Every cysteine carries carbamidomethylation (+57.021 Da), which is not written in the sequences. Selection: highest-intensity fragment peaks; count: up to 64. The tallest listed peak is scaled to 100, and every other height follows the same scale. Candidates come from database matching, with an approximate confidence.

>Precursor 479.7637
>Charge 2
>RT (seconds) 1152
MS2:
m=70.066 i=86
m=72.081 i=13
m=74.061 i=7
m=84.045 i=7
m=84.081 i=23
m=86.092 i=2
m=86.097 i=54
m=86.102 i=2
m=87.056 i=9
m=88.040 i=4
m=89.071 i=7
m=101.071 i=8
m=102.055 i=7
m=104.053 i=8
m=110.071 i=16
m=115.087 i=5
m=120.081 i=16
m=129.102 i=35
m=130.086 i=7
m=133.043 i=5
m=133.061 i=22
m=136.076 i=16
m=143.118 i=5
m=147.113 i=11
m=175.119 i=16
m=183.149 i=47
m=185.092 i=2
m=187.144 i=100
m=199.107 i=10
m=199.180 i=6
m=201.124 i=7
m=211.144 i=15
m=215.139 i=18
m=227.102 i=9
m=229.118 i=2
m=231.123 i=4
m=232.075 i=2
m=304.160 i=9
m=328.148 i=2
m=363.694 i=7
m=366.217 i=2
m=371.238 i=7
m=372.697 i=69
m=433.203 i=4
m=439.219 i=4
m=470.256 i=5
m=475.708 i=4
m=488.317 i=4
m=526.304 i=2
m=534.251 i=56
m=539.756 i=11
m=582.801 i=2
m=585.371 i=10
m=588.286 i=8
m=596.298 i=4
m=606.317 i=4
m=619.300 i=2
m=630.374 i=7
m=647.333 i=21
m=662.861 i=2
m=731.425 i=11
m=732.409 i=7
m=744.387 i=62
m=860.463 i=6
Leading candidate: TIPITEER
Probability correct: 99%
Formula: C41H71N11O15 | Monoisotopic mass: 957.5131 Da | Error: -0.3 ppm | Intensity explained: 62% | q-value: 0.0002 | From protein: Probable glycerol kinase (NEZAVI_LOCUS2559, A0A9P0GXM5) | Position in protein: 521-528 | Taxon: Nezara viridula | Neutral mass: 957.513 Da
Explained peaks:
y1: 175.119
y2: 304.160
y3: 433.203
y4: 534.251
y5: 647.333
y6: 744.387
y6++: 372.697
b2: 215.139
y6-H2O++: 363.694
a1: 74.061
a2: 187.144
int. IP-CO: 183.149
int. IP: 211.144
P immonium: 70.066
E-H2O immonium: 84.045
L/I immonium: 86.097
E immonium: 102.055

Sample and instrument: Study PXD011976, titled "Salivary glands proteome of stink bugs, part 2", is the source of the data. The sample is from Nezara viridula. Sample conditions: material: salivary glands; sex and stage: mature female; extract: soluble protein extract, trypsin digest. Digestion protease: trypsin. Instrument | Q Exactive Plus.